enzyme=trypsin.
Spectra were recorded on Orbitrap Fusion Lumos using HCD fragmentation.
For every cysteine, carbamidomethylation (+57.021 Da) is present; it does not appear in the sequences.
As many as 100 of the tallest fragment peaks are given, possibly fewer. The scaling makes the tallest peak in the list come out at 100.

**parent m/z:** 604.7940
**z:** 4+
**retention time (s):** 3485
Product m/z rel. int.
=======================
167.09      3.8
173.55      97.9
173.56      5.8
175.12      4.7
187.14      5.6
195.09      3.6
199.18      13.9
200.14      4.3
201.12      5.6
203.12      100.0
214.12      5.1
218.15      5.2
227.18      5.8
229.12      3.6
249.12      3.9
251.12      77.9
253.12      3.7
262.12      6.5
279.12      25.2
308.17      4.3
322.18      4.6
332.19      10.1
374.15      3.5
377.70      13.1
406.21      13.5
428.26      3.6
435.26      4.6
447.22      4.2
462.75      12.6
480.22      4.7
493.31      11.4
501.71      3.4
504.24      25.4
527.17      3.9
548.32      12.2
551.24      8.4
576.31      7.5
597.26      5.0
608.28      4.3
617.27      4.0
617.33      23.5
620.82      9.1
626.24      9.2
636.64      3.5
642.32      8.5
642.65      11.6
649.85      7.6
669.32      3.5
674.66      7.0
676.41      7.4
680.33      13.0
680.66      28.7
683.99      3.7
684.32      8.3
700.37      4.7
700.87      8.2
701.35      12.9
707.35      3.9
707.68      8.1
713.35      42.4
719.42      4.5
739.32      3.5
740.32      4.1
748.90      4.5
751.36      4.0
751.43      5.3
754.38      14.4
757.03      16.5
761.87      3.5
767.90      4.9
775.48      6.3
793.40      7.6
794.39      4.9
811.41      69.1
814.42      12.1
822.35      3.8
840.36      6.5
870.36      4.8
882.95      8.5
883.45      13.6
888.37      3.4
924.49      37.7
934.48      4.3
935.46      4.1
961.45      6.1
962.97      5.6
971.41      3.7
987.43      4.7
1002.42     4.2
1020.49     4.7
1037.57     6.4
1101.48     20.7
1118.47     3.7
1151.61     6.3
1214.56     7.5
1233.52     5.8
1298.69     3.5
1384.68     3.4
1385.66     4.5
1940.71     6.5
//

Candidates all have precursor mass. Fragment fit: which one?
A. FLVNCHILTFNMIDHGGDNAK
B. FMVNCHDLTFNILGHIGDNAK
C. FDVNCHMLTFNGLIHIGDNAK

B, sequence FMVNCHDLTFNILGHIGDNAK. b and y ion matches: 5 for A, 26 for B and 15 for C.

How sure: firm, 99%
Peak identities: 167.09 = int. GH-CO, 195.09 = int. GH, 199.18 = int. IL-CO, 200.14 = y2-H2O, 201.12 = y2-NH3, 214.12 = int. VN, 218.15 = y2, 227.18 = int. IL, 229.12 = int. DL, 249.12 = int. TF, 251.12 = a2, 262.12 = int. FN, 279.12 = b2, 308.17 = int. LGH, 332.19 = y3, 374.15 = int. VNC, 377.70 = y7²⁺, 406.21 = y8²⁺, 447.22 = y4, 462.75 = y9²⁺, 504.24 = y5, 527.17 = int. NCHD, 576.31 = y11²⁺, 617.33 = y6, 642.32 = y17³⁺, 642.65 = y17³⁺+i, 649.85 = y12²⁺, 680.33 = y18³⁺, 680.66 = y18³⁺+i, 700.37 = y13²⁺, 713.35 = y19³⁺, 754.38 = y7, 757.03 = y20³⁺, 811.41 = y8, 814.42 = y15²⁺, 882.95 = y16²⁺, 883.45 = y16²⁺+i, 924.49 = y9, 962.97 = y17²⁺, 1037.57 = y10, 1118.47 = b9, 1151.61 = y11, 1298.69 = y12